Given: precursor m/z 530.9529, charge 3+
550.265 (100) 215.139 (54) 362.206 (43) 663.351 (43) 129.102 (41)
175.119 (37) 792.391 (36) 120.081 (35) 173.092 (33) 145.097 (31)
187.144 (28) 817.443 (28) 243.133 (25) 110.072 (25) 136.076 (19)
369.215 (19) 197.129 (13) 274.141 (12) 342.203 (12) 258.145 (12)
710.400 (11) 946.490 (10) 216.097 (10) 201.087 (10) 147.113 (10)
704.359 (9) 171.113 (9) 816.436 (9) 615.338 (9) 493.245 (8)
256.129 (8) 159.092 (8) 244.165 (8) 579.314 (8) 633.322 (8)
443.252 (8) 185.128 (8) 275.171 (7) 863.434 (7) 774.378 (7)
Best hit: TATLLDLAEIGMSQK (confidence 99%)
Molecular formula: C68H119N17O24S
Matched intensity: 75%
Backbone bonds with an ion: 11 of 14
Protein match: protein-secreting ATPase (gspE, Q1D9E1)
Residues: 324-338
Ions assigned:
y(5)+ 550.265
int(TL) 215.139
y(3)+ 362.206
y(6)+ 663.351
y(1)-H2O+ 129.102
y(7)+ 792.391
b(2)+ 173.092
a(2)+ 145.097
int(TL-CO) 187.144
int(EI) 243.133
b(4)-H2O+ 369.215
int(TL-H2O) 197.129
b(3)+ 274.141
int(LLD) 342.203
y(2)-NH3+ 258.145
b(7)-H2O+ 710.400
int(SQ) 216.097
int(AE) 201.087
y(1)+ 147.113
int(IG) 171.113
b(6)+ 615.338
y(4)+ 493.245
b(3)-H2O+ 256.129
int(TLLD) 443.252
int(LA) 185.128
y(2)+ 275.171
y(8)+ 863.434
y(7)-H2O+ 774.378

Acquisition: Source organism: Myxococcus xanthus DK 1622. The study asks how PilY1 and four minor pilins contribute to type IVa pilus extension in Myxococcus xanthus. Label-free proteomics was used on whole-cell extracts of cells grown on CTT agar and on pull-downs of tagged PilY1.3 or PilW3 against tagged GFP controls, to find interaction partners within the pilus machine. The sample: strain: DK1622 derivative. Digest: trypsin. MS instrument: Q Exactive.